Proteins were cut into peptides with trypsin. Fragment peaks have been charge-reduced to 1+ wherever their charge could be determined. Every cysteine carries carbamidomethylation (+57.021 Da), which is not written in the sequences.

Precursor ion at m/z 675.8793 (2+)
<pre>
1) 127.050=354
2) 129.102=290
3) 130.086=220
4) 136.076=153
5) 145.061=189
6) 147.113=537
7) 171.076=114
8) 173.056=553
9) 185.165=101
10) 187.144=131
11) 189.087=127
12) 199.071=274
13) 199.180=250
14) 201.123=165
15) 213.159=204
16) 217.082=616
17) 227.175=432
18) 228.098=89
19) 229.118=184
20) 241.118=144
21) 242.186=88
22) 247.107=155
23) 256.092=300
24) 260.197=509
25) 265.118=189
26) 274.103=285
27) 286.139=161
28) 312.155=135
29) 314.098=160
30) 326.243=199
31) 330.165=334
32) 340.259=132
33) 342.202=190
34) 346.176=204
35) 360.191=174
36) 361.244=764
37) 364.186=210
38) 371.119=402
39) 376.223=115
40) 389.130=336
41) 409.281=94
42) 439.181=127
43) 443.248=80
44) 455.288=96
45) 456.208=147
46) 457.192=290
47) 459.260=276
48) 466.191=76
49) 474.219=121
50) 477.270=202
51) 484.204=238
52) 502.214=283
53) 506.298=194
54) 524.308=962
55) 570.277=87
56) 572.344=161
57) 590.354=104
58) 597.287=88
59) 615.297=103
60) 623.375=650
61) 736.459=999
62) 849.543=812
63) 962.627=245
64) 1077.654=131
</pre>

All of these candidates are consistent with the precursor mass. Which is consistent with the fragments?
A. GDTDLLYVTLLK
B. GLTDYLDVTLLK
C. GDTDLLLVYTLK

C: GDTDLLLVYTLK. Count the b and y ions that match: 11 for A, 2 for B and 14 for C.

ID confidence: firm, 99%
Annotation: y1 at 147.11, y2 at 260.20, y3 at 361.24, y4 at 524.31, y5 at 623.38, y6 at 736.46, y7 at 849.54, y8 at 962.63, y9 at 1077.65, b2 at 173.06, b3 at 274.10, b4 at 389.13, b5 at 502.21, b6 at 615.30, y1-18 at 129.10, y1-17 at 130.09, y2-18 at 242.19, y4-18 at 506.30, b3-18 at 256.09, b4-18 at 371.12, b5-18 at 484.20, b6-18 at 597.29, a2 at 145.06, a5 at 474.22, internal-LV-28 at 185.17, internal-DT-28 at 189.09, internal-DT-18 at 199.07, internal-LL-28 at 199.18, internal-DL-28 at 201.12, internal-LV at 213.16, internal-DT at 217.08, internal-LL at 227.18, internal-DL at 229.12, internal-YT-18 at 247.11, internal-YT at 265.12, internal-TDL-18 at 312.16, internal-LLV at 326.24, internal-TDL at 330.17, internal-LLL at 340.26, internal-DLL at 342.20, internal-VYT-18 at 346.18, internal-VYT at 364.19, internal-LVY at 376.22, internal-TDLL at 443.25, internal-DLLL at 455.29, internal-LVYT at 477.27, imm Y at 136.08